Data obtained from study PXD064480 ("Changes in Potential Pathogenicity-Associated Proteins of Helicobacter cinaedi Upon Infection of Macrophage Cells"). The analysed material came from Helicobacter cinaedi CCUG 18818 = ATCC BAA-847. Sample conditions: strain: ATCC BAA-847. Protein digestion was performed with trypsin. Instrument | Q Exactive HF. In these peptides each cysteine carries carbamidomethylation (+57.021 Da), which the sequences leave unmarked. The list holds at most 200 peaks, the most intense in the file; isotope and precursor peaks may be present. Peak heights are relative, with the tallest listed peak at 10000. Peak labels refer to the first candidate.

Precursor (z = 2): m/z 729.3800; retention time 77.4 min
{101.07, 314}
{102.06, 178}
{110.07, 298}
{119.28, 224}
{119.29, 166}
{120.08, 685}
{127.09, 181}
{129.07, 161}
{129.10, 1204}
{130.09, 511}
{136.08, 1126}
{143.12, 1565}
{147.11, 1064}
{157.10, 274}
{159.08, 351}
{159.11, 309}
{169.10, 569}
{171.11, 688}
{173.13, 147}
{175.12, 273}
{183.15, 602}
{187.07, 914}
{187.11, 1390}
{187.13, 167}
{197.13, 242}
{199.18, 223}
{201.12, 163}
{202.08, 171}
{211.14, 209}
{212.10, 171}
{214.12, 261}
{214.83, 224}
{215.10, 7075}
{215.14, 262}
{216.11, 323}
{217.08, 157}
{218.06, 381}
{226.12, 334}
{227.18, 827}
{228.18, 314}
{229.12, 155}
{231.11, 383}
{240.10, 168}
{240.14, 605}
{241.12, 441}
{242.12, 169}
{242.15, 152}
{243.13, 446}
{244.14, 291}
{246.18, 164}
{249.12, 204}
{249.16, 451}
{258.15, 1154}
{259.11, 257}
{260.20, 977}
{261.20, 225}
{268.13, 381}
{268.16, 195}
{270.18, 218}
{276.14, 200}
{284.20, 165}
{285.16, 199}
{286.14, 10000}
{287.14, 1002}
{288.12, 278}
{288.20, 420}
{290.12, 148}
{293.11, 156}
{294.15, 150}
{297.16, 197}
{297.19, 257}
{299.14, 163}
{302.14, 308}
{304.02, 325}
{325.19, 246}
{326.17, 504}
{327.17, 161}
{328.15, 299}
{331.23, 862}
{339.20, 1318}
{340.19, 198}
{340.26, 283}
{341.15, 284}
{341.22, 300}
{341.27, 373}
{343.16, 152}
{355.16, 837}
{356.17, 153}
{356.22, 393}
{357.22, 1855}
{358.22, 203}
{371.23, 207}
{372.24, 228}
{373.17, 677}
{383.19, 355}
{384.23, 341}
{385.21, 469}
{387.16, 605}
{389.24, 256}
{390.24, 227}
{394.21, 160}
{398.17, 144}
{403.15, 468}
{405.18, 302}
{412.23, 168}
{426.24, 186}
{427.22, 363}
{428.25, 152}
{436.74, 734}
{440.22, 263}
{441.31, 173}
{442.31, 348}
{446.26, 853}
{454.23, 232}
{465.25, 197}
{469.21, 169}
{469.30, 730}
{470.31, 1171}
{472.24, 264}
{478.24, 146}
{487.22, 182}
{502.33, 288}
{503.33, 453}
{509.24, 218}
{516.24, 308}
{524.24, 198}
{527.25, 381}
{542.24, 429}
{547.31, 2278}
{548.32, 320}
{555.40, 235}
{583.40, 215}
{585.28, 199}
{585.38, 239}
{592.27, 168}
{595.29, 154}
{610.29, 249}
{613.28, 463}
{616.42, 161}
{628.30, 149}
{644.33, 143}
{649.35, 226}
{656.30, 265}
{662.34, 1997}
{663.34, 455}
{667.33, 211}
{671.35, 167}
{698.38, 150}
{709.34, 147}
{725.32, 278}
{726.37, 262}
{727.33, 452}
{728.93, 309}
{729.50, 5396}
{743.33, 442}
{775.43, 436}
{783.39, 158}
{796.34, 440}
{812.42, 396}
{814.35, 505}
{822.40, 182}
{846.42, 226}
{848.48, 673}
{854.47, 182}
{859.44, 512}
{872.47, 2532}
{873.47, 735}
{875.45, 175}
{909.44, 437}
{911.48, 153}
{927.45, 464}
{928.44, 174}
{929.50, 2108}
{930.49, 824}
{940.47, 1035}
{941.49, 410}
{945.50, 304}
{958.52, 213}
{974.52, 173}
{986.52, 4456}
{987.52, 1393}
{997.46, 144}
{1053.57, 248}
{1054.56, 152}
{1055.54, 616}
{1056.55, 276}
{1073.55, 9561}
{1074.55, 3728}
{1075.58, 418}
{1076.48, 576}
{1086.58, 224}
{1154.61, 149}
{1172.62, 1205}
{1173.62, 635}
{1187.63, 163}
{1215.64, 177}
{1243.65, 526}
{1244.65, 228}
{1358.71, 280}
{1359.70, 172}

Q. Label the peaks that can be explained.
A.
129.10  y1-H2O
130.09  y1-NH3
143.12  internal AV-CO
147.11  y1
159.08  internal N[Deamidated]A-CO
171.11  internal AV
183.15  internal PI-CO
187.07  internal N[Deamidated]A
187.11  a2
201.12  internal ID-CO
211.14  internal PI
212.10  internal GGP
215.10  b2
216.11  b2 M+1
217.08  internal DT
229.12  internal ID
258.15  a3
260.20  y2
261.20  y2 M+1
268.13  b3-H2O
268.16  internal GPI
286.14  b3
287.14  b3 M+1
288.12  internal TDA
299.14  internal SGGP
325.19  internal GGPI
326.17  internal PID
331.23  y3
357.22  a4
358.22  a4 M+1
373.17  internal N[Deamidated]AVS
383.19  internal GPID
385.21  b4
403.15  internal DTDA
427.22  internal PIDT
428.25  y4-H2O
436.74  y8^2
446.26  y4
454.23  b5-H2O
465.25  y9^2
472.24  b5
542.24  internal PIDTD
547.31  y5
548.32  y5 M+1
613.28  internal PIDTDA
644.33  y6-H2O
662.34  y6
663.34  y6 M+1
775.43  y7
854.47  y8-H2O
872.47  y8
873.47  y8 M+1
911.48  y9-H2O
929.50  y9
930.49  y9 M+1
986.52  y10
987.52  y10 M+1
1055.54  y11-H2O
1056.55  y11-H2O M+1
1073.55  y11
1074.55  y11 M+1
1154.61  y12-H2O
1172.62  y12
1173.62  y12 M+1
1243.65  y13
1244.65  y13 M+1

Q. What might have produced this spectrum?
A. {"VN[Deamidated]AVSGGPIDTDALK": "98%"}

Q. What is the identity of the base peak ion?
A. The signal at m/z 286.14 is annotated b3: the first 3 residues (VNA), charge 1+.